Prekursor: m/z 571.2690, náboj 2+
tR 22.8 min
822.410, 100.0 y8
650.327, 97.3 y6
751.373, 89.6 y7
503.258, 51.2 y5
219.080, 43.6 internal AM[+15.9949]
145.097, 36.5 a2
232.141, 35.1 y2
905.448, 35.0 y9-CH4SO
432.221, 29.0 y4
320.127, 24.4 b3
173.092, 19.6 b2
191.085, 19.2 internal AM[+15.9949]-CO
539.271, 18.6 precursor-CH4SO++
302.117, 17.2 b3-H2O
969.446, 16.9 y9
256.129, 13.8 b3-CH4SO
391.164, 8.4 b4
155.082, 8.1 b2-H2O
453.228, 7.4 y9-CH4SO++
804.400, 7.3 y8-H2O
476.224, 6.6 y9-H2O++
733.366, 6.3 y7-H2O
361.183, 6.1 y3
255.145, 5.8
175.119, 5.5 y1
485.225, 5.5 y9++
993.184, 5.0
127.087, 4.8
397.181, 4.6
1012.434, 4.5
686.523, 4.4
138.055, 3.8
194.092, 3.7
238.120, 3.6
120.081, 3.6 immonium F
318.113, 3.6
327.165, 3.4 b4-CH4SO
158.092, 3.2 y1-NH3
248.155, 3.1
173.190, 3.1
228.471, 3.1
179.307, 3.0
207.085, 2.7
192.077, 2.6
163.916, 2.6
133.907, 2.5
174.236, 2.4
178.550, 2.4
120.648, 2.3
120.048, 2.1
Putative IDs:
#1 TAM[+15.9949]ATFAAEGR (99%)
Mods: oxidation on M3 | Chemical formula: C47H76N14O17S | Monoisotopic mass: 1140.5234 Da | Precursor error: +0.1 ppm | Share of listed intensity explained: 90% | Bonds covered: 9 of 10 | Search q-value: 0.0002 | Taxon: Candidatus Thiodictyon | Neutral mass: 1140.523 Da | Residues whose order the peaks leave open: T1-A2

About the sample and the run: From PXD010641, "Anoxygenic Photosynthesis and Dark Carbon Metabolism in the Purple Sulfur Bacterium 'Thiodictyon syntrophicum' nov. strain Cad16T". Organism: Candidatus Thiodictyon syntrophicum str. Cad16. The sample: strain: Cad16T; genome: GCA_002813775.1; material: cells from in situ dialysis bag culture; medium: autotrophic Pfennig's medium II; setting: Lake Cadagno chemocline, in situ. The proteins had been digested by trypsin. Instrument used: Q Exactive. Fragmentation used: HCD.